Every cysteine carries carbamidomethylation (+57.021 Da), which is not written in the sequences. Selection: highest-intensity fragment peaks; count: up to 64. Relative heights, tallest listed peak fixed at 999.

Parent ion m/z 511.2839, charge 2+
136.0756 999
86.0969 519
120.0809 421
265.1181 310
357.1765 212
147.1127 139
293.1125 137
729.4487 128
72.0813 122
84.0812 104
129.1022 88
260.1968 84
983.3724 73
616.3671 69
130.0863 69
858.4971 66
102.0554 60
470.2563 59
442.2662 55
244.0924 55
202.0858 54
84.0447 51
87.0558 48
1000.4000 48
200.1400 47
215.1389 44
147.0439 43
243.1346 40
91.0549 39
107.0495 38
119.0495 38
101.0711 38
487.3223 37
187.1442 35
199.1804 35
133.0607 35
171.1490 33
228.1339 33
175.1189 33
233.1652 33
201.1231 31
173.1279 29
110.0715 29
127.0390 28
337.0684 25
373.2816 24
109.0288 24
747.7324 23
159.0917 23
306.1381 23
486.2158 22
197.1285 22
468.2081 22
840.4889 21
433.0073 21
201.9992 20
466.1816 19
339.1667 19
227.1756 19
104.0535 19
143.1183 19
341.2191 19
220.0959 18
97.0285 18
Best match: YEIENIIK
Estimated confidence: probable, 95%
Other possibilities: none
Elemental formula: C47H76N10O15
Calculated mass: 1020.5492 Da
Error: +4.0 ppm
Bonds covered: 7 of 7
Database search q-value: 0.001
Neutral mass: 1020.553 Da
Matched peaks: 136.0756 -> immonium Y, 86.0969 -> immonium L/I, 265.1181 -> a(2), 357.1765 -> internal-IEN, 147.1127 -> y(1), 293.1125 -> b(2), 729.4487 -> y(6), 84.0812 -> immonium K-17, 129.1022 -> y(1)-18, 260.1968 -> y(2), 616.3671 -> y(5), 130.0863 -> y(1)-17, 858.4971 -> y(7), 102.0554 -> immonium E, 244.0924 -> internal-EN, 84.0447 -> immonium E-18, 87.0558 -> immonium N, 200.1400 -> internal-NI-28, 215.1389 -> internal-EI-28, 243.1346 -> internal-EI, 487.3223 -> y(4), 199.1804 -> internal-II-28, 228.1339 -> internal-NI, 373.2816 -> y(3), 486.2158 -> internal-EIEN, 840.4889 -> y(7)-18, 339.1667 -> internal-IEN-18, 227.1756 -> internal-II, 341.2191 -> internal-NII

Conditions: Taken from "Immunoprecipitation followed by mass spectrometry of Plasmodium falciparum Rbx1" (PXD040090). The sample analysed here came from Plasmodium falciparum 3D7. Sample conditions: treatment: Myc-Trap immunoprecipitation; extract: anti-Myc immunoprecipitate eluate. Proteins were subjected to digestion with trypsin. Tandem mass spectra were obtained on Q Exactive HF by means of HCD fragmentation.